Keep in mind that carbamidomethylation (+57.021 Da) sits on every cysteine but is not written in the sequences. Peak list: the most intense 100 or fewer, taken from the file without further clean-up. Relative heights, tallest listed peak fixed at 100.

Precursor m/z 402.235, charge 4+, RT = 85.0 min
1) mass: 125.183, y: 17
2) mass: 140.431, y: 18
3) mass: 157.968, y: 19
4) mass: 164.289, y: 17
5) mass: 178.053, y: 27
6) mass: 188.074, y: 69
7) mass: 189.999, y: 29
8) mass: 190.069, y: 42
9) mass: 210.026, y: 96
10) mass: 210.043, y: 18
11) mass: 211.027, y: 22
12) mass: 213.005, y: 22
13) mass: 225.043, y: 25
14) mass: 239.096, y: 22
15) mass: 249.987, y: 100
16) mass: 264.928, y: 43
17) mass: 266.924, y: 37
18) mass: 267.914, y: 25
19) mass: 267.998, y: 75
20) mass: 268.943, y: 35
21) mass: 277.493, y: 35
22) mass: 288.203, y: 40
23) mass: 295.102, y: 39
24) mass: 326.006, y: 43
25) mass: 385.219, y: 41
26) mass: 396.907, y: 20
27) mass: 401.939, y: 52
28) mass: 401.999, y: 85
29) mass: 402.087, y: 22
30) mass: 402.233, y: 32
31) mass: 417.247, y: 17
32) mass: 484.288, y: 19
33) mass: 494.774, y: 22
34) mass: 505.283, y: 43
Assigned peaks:
| m/z | ion |
|---|---|
| 288.203 | y2 |
| 417.247 | y3 |
| 505.283 | y8 2+ |
| 385.219 | b3 |
| 484.288 | b4 |
| 494.774 | b8-NH3 2+ |
| 402.233 | precursor 4+ |
Rank 1: LRDVLHRDALELR
Estimated confidence: good, 90%
Modified residues: none
Formula: C69H120N24O20
Explained intensity: 17%
Precursor neutral mass: 1604.911 Da
Residues the ladder does not order: L1-D3, H6-L10, L12-R13

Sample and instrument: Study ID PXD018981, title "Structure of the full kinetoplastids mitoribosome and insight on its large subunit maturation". The study's record names Leishmania tarentolae and Trypanosoma cruzi cruzi. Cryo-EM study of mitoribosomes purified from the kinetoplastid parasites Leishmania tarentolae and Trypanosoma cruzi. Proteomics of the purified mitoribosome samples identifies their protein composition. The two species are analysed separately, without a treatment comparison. Enzymatic digestion was performed using trypsin. Instrument: Q Exactive.